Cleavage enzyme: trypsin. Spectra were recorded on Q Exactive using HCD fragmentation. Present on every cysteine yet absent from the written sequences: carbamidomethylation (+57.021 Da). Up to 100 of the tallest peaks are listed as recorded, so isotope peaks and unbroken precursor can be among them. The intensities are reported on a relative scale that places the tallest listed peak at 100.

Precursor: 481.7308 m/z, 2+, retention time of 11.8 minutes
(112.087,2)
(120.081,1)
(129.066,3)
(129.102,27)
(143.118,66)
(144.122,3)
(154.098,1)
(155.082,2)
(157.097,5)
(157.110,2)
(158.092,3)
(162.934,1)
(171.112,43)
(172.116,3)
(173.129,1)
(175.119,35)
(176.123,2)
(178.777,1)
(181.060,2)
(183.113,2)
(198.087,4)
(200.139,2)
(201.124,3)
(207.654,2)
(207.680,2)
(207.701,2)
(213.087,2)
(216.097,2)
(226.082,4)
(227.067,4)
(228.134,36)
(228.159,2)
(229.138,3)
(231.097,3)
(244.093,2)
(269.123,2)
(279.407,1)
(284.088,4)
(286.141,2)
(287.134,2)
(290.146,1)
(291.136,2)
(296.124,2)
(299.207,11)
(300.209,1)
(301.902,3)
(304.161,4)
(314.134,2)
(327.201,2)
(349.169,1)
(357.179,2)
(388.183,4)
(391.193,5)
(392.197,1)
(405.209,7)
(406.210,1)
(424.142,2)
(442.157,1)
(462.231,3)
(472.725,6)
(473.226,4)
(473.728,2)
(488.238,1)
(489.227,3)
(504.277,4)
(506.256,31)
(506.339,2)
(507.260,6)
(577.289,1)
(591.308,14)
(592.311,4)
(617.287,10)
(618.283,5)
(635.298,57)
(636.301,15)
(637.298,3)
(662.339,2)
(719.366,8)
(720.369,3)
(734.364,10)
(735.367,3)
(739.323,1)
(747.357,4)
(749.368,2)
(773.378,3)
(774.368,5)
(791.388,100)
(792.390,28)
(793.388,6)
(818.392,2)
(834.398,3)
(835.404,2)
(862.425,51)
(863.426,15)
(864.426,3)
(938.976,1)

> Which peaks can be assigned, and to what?
  175.119 y1
  290.146 y2
  391.193 y3
  504.277 y4
  591.308 y5
  662.339 y6
  719.366 y7
  834.398 y8
  244.093 b2
  157.110 y1-H2O
  158.092 y1-NH3
  226.082 b2-H2O
  227.067 b2-NH3
  284.088 b3-NH3
  442.157 b5-NH3
  216.097 a2
  472.725 precursor-H2O²⁺
  112.087 R-NH3 immonium
  176.123 y1 M+1
  392.197 y3 M+1
  473.226 precursor-H2O²⁺ M+1
  473.728 precursor-H2O²⁺ M+2
  592.311 y5 M+1
  720.369 y7 M+1
  835.404 y8 M+1

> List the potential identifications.
QDGASLTDR
Conf.: high, 99%

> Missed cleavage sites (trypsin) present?
No missed cleavages.

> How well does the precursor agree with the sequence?
The calculated m/z equals 481.7305; accordingly, the error equals +0.6 ppm.